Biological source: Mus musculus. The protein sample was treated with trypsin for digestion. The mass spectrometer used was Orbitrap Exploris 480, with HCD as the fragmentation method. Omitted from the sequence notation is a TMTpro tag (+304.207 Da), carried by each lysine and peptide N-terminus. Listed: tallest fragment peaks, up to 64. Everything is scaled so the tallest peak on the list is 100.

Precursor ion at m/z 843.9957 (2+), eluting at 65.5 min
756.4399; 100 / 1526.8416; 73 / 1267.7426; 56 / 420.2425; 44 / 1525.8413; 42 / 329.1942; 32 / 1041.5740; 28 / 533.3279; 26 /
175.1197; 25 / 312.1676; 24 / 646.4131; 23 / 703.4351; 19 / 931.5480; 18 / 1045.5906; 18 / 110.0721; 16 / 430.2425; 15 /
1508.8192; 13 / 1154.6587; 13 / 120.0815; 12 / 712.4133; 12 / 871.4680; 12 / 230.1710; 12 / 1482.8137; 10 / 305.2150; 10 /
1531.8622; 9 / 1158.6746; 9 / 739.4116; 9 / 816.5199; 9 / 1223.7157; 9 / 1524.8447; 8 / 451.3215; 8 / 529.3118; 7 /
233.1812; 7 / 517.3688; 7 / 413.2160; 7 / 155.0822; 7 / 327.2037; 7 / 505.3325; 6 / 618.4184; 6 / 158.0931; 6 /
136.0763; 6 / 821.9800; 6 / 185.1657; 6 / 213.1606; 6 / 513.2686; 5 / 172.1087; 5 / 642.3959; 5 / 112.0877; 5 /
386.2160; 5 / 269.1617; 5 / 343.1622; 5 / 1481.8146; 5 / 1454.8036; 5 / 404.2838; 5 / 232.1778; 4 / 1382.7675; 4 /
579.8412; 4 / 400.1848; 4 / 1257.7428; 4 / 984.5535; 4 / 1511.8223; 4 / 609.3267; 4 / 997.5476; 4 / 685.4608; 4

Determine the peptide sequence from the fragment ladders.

From precursor m/z 843.9957 and charge 2+, the neutral mass comes to 1685.977 Da.

y ions, from the C-terminus, starting at water plus a proton (19.018):
y1 175.1197: +156.1019 = R
y3 329.1942: +154.0745 = perhaps G + P (order unknown)
y4 430.2425: +101.0483 = T
y5 529.3118: +99.0693 = V
y6 642.3959: +113.0841 = L/I
y7 756.4399: +114.0440 = N
y8 871.4680: +115.0281 = D
y9 984.5535: +113.0855 = L/I
y10 1041.5740: +57.0205 = G
y11 1154.6587: +113.0847 = L/I
y12 1267.7426: +113.0839 = L/I
From: last y ion; to: whole peptide (MH+); difference: 419.24 = D with the terminal +304.21

The b-ion series, read from the N-terminus, with a start of 1.007 (one proton):
b1 420.2425: +419.2352 = D with the terminal +304.21
b2 533.3279: +113.0854 = L/I
b3 646.4131: +113.0852 = L/I
b4 703.4351: +57.0220 = G
b5 816.5199: +113.0848 = L/I
b6 931.5480: +115.0281 = D
b7 1045.5906: +114.0426 = N
b8 1158.6746: +113.0840 = L/I
b9 1257.7428: +99.0682 = V

These steps get as far as DLLGLDNLVT[154.0745]R, leaving the gaps open. Leu and Ile weigh the same, so both are written L.

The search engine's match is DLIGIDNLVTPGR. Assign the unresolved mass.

The gap of 154.0745 is PG, calculated 154.074.
Calculated mass 1685.964 Da; observed 1685.977 Da.

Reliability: very strong, 99%
Annotation: y(7) 756.4399, y(12) 1267.7426, b(1) 420.2425, y(3) 329.1942, y(10) 1041.5740, b(2) 533.3279, y(1) 175.1197, y(3)-NH3 312.1676, b(3) 646.4131, b(4) 703.4351, b(6) 931.5480, b(7) 1045.5906, y(4) 430.2425, y(11) 1154.6587, y(8) 871.4680, whole tag 305.2150, b(8) 1158.6746, y(7)-NH3 739.4116, b(5) 816.5199, y(5) 529.3118, y(4)-NH3 413.2160, internal PG 155.0822, internal NLV 327.2037, a(2) 505.3325, a(3) 618.4184, y(1)-NH3 158.0931, internal LV-CO 185.1657, internal LV 213.1606, y(6) 642.3959, Imm-R-NH3 112.0877, internal IDN 343.1622, internal GIDN 400.1848, b(9) 1257.7428, y(9) 984.5535